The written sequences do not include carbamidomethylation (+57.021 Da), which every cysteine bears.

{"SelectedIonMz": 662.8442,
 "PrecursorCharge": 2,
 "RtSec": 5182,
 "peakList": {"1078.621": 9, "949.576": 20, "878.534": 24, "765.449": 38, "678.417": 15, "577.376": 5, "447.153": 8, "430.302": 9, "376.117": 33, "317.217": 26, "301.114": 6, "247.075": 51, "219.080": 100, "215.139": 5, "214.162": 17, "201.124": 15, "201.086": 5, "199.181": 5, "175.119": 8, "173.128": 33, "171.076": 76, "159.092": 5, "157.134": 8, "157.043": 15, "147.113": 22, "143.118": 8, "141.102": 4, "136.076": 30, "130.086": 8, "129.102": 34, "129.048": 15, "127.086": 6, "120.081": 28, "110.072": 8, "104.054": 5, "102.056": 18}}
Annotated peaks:
mz,ion
102.06,immonium E
104.05,immonium M
120.08,immonium F
129.10,y1-H2O
130.09,y1-NH3
147.11,y1
173.13,int(LS-CO)
201.09,int(EA)
201.12,int(LS)
219.08,a2
247.08,b2
317.22,y3
376.12,b3
430.30,y4
447.15,b4
577.38,y5
678.42,y6
765.45,y7
878.53,y8
949.58,y9
1078.62,y10
Proposed peptide: DMEALSTFLGLK
Confidence: 99%
Competing matches: none
Modifications: none
Monoisotopic mass: 1323.6744 Da
Precursor mass error: -0.4 ppm
From protein: Failed axon connections homolog (DPMN_092377, A0A9D4L3I6)
Residues: 197-208
Species: Dreissena polymorpha
Observed mass: 1323.674 Da
Order not shown by the fragments: D1-M2, G10-L11

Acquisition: The sample was sourced from Dreissena polymorpha. The digest was prepared with trypsin. Acquisition instrument: Q Exactive HF.